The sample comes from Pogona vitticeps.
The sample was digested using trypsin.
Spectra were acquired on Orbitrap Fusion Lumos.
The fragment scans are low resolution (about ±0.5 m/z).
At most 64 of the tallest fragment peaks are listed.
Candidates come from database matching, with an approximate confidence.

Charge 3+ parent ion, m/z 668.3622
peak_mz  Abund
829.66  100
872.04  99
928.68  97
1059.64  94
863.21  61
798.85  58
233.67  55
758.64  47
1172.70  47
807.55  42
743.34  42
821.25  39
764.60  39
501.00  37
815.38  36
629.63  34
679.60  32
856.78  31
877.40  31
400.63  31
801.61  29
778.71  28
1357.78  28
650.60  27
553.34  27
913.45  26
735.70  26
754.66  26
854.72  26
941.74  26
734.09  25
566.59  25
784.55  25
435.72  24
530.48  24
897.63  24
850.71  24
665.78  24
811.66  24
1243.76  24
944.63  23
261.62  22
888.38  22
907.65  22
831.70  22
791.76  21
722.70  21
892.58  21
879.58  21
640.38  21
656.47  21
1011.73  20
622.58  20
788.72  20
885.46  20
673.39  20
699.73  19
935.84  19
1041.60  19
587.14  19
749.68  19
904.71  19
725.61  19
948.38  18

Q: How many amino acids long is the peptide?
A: The peptide has 17 residues.

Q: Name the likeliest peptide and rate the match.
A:
- FLEQQNALMVAEVNRLK 99%

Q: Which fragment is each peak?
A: 829.66: y7 | 872.04: y15++ | 928.68: y8 or y16++ | 1059.64: y9 | 758.64: y6 | 1172.70: y10 | 807.55: y14++ | 743.34: y13++ | 629.63: y5 | 679.60: y12++ | 1357.78: y12 | 530.48: y4 or y9++ | 811.66: y7-H2O | 1243.76: y11 | 944.63: b8 | 831.70: b7 | 622.58: y11++ | 587.14: y10++

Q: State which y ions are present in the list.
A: y5, y6, y7, y9, y10, y11, y12, y13, y14 and y15.

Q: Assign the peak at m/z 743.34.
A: Ion: y13++. m/z: 743.34. Corresponds to the last 13 residues (QNALMVAEVNRLK), charge 2+.

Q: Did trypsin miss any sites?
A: 1, on the C-terminal side of R15.

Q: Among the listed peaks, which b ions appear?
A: b7 and b8.